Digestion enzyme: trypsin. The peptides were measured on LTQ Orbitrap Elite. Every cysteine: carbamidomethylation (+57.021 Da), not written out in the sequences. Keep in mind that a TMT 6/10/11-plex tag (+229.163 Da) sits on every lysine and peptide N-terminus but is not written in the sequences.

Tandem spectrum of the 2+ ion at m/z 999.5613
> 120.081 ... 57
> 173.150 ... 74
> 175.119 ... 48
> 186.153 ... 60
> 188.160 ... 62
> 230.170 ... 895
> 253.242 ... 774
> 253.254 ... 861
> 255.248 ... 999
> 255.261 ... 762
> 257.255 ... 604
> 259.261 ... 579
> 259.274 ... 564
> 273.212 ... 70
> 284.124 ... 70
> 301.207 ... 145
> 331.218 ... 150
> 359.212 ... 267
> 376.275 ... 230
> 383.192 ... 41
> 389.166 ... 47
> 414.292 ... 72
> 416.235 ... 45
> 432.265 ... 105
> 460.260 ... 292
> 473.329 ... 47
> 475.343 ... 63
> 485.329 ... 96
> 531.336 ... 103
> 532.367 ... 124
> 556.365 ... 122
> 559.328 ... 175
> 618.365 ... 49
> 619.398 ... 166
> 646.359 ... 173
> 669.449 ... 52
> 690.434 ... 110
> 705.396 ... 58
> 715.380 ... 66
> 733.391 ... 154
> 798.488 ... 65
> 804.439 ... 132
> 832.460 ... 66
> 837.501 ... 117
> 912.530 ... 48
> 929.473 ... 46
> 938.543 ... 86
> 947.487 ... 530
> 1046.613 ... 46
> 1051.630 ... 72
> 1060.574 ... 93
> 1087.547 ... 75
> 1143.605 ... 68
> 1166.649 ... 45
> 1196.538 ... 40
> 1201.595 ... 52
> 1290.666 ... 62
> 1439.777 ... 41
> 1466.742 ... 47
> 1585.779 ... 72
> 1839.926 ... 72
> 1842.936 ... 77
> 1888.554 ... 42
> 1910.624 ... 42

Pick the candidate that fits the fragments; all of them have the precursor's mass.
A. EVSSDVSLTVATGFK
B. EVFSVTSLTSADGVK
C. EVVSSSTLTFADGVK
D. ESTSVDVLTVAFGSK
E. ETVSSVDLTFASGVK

Answer: E, ETVSSVDLTFASGVK. Match counts for b and y ions: 2 for A, 5 for B, 5 for C, 8 for D and 19 for E.

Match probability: 0.99
Assigned peaks: 376.275 -> y1, 475.343 -> y2, 532.367 -> y3, 619.398 -> y4, 690.434 -> y5, 837.501 -> y6, 938.543 -> y7, 1051.630 -> y8, 1166.649 -> y9, 1439.777 -> y12, 359.212 -> b1, 460.260 -> b2, 559.328 -> b3, 646.359 -> b4, 733.391 -> b5, 832.460 -> b6, 947.487 -> b7, 1060.574 -> b8, 1466.742 -> b12, 715.380 -> b5-H2O, 929.473 -> b7-H2O, 1143.605 -> b9-H2O, 1290.666 -> b10-H2O, 331.218 -> a1, 432.265 -> a2, 531.336 -> a3, 618.365 -> a4, 705.396 -> a5, 389.166 -> int(SSVD), 120.081 -> imm(F), 230.170 -> cleaved tag